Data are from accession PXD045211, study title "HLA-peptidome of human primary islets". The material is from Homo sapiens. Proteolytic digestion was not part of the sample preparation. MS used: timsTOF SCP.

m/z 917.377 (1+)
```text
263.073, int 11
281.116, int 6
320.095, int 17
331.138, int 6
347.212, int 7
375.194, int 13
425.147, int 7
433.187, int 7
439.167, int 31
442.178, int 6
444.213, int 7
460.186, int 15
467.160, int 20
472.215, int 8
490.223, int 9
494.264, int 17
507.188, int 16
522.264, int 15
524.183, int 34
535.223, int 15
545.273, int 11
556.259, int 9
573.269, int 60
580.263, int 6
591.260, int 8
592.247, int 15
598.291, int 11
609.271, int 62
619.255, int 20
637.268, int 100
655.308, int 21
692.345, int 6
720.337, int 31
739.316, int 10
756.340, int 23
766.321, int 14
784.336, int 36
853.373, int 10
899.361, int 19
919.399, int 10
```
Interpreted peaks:
637.268: b(6)
609.271: a(6)
573.269: b(6)-64
784.336: b(7)
524.183: b(5)
439.167: a(4)
720.337: b(7)-64
756.340: a(7)
655.308: y(6)
619.255: b(6)-18
467.160: b(4)
899.361: precursor-18
320.095: b(3)
460.186: b(5)-64
766.321: b(7)-18
263.073: b(2)
598.291: y(5)
853.373: precursor-64
281.116: y(2)
Best match: DM(ox)GFGLFD
Match probability: 99%
Other possibilities: nothing close
Elemental formula: C41H56N8O14S
Share of listed intensity explained: 73%